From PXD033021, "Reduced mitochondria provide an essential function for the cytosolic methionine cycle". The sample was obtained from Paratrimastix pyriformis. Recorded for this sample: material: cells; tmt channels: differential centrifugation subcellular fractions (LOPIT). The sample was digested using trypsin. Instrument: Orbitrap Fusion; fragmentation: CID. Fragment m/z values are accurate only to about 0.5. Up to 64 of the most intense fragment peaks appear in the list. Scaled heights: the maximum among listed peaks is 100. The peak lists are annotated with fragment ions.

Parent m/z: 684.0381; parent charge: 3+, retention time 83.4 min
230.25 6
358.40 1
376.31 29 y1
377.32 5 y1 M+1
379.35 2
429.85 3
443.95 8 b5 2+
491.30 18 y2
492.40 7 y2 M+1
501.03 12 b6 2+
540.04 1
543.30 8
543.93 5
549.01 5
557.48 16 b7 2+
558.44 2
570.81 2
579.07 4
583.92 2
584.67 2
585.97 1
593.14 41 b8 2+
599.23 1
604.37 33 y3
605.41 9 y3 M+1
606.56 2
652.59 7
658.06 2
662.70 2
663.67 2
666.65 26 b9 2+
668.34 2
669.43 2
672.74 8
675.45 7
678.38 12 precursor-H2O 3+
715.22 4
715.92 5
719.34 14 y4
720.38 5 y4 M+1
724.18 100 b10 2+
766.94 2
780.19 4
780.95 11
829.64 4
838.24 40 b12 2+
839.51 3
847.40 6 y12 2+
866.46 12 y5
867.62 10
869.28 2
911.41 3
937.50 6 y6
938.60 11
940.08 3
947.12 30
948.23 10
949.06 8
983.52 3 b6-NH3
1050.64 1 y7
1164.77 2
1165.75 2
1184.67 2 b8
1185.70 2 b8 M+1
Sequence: (+229.16)-QNREENLAFDIDK(+229.16) - very high
PTMs: a TMT 6/10/11-plex tag on the N-terminus and a TMT 6/10/11-plex tag on K13
Calculated monoisotopic mass: 2049.0897 Da
Mass error: +1.4 ppm
Protein: Cell division cycle protein 123 (PAPYR_4889, A0ABQ8UIP7)
Protein positions: 4-16
Observed mass: 2049.092 Da